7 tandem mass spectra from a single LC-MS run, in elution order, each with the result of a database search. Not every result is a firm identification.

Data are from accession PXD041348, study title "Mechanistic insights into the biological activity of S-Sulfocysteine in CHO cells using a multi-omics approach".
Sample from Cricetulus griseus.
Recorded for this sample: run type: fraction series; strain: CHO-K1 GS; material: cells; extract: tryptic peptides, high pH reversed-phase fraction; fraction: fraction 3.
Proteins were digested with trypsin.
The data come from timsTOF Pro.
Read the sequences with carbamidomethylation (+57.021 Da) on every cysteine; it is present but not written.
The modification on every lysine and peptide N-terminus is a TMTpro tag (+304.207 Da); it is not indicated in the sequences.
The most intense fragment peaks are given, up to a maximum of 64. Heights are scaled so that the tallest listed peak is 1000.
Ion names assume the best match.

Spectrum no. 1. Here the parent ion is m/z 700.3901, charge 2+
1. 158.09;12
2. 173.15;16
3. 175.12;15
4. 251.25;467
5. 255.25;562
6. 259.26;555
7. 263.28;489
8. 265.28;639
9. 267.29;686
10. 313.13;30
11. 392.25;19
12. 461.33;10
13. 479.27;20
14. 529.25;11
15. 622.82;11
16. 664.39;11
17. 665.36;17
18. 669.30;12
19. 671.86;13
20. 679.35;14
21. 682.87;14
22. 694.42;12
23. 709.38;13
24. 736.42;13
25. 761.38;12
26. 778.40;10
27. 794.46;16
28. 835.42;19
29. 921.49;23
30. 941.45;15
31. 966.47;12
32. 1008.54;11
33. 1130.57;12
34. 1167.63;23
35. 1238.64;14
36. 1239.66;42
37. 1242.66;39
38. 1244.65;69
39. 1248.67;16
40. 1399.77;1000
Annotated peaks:
- y6, 736.42
- y9, 921.49
- y10, 1008.54
- b1, 392.25
- b2, 479.27
- b7, 778.40
- b8, 835.42
- prec, 1399.77
Candidate: SSGGAGGGGGK
Confidence: 0.90

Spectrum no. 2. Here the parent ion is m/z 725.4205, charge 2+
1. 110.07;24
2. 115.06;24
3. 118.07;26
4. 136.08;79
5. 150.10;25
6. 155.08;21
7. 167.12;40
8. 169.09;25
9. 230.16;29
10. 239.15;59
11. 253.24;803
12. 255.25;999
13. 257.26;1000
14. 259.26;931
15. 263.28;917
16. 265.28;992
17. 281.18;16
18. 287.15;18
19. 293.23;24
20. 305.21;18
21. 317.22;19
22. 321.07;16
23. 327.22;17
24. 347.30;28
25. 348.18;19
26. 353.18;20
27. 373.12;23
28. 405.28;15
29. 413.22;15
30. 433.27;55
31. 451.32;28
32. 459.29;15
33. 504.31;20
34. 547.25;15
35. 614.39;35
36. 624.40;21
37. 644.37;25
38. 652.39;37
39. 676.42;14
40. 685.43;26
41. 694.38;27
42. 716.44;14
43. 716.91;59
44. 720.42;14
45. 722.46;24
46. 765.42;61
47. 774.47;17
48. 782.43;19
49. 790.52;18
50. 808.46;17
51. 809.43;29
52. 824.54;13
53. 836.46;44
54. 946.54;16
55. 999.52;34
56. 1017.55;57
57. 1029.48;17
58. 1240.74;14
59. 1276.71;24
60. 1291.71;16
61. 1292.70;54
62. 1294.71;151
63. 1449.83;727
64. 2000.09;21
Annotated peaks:
- y1, 451.32
- y2, 614.39
- y3, 685.43
- y5, 946.54
- y6, 1017.55
- b1, 433.27
- b2, 504.31
- b4, 765.42
- b5, 836.46
- b6, 999.52
- y4-NH3, 782.43
- a1, 405.28
- prec-NH3++, 716.91
- prec, 1449.83
- imm Y, 136.08
- intact tag, 305.21
Candidate: QAFNAYK
Confidence: 0.90

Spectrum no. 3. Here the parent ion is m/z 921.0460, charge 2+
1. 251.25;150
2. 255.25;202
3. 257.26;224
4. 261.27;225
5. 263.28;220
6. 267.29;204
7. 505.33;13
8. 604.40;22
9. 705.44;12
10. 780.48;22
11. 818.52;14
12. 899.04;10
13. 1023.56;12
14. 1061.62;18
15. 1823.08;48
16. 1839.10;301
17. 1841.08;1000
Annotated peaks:
- y4, 780.48
- y6, 1023.56
- b2, 505.33
- b3, 604.40
- b4, 705.44
- b5, 818.52
- b7, 1061.62
- prec, 1841.08
Candidate: TVVTLQDSLEK
Confidence: 0.90

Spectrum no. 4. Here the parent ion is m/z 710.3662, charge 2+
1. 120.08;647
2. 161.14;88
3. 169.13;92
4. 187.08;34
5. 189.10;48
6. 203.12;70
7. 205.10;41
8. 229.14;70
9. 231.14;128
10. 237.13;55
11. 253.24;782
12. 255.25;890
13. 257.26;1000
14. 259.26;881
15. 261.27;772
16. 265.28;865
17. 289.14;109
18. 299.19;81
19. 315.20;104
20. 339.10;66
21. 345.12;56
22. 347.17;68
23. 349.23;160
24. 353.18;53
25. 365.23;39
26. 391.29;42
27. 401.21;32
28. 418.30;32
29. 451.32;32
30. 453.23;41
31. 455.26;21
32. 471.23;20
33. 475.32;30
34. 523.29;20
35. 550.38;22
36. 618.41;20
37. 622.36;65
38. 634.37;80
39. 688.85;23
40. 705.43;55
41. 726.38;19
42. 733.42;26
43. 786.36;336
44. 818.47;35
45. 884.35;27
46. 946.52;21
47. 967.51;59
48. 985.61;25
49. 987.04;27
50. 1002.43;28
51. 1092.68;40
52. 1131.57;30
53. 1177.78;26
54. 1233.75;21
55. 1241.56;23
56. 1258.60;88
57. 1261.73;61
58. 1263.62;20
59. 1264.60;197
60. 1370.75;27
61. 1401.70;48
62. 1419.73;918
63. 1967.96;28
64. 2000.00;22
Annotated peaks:
- y3, 453.23
- y6, 786.36
- y8, 1002.43
- b1, 418.30
- b3, 634.37
- b6, 967.51
- y2-NH3, 289.14
- y7-NH3, 884.35
- prec, 1419.73
- imm F, 120.08
Candidate: ITDFGEFMR
Confidence: 0.90
Organism: Cricetulus griseus

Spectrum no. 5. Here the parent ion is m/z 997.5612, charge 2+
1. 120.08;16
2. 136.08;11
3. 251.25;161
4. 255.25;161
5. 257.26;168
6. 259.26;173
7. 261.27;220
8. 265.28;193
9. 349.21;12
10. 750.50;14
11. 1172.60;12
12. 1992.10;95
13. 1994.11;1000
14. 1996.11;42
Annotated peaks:
- y4, 750.50
- prec, 1994.11
- imm F, 120.08
- imm Y, 136.08
Candidate: LDDAYSFQVISK
Confidence: 0.60

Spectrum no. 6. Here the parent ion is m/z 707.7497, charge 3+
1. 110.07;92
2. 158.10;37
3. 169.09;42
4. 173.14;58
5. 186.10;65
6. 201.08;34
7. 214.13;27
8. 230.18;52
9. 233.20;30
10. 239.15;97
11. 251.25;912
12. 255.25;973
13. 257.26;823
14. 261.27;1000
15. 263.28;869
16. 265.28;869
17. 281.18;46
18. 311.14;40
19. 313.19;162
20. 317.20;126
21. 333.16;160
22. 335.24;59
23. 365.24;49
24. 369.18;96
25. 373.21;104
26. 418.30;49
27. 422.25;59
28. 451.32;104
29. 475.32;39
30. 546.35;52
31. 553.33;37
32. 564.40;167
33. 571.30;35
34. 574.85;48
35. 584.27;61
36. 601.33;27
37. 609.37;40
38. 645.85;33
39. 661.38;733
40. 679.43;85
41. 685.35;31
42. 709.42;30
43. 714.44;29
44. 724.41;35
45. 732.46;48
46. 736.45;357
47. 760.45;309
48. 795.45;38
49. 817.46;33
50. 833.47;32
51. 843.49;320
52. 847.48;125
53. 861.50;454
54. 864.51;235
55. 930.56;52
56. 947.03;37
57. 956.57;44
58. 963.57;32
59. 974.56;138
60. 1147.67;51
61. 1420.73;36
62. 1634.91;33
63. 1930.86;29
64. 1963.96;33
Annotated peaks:
- y1, 451.32
- y2, 564.40
- y3, 679.43
- y4, 736.45
- y5, 864.51
- y6, 963.57
- b1, 418.30
- b2, 475.32
- b3, 546.35
- b4, 661.38
- b5, 760.45
- b6, 861.50
- y5-NH3, 847.48
- b6-H2O, 843.49
- b7-H2O, 956.57
- a5, 732.46
Candidate: LGADVTLPSVQGDLK
Confidence: 0.99
Organism: Cricetulus griseus

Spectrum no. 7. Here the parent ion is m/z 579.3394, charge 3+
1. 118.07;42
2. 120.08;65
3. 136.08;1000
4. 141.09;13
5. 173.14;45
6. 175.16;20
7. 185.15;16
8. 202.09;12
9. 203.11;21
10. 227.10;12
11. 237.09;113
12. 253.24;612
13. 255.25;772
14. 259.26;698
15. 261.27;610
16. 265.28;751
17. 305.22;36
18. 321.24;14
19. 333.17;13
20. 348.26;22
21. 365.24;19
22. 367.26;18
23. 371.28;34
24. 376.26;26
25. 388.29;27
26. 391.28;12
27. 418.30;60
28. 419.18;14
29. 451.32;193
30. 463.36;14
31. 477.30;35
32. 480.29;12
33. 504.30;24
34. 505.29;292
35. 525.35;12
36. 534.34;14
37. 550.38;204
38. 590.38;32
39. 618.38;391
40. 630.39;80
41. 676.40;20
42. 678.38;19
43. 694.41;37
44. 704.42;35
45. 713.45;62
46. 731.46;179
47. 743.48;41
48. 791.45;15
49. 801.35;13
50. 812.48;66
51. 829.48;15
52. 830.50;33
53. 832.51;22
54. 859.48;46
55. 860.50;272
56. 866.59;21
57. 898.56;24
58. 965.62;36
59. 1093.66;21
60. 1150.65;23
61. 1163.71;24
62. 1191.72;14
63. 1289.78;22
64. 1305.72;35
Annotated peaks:
- y1, 451.32
- y2, 550.38
- y3, 713.45
- b2, 505.29
- b3, 618.38
- b4, 731.46
- b5, 860.50
- y4-NH3, 859.48
- a1, 348.26
- a2, 477.30
- a3, 590.38
- a5, 832.51
- imm Y, 136.08
Candidate: AELLEYYVK
Confidence: 0.99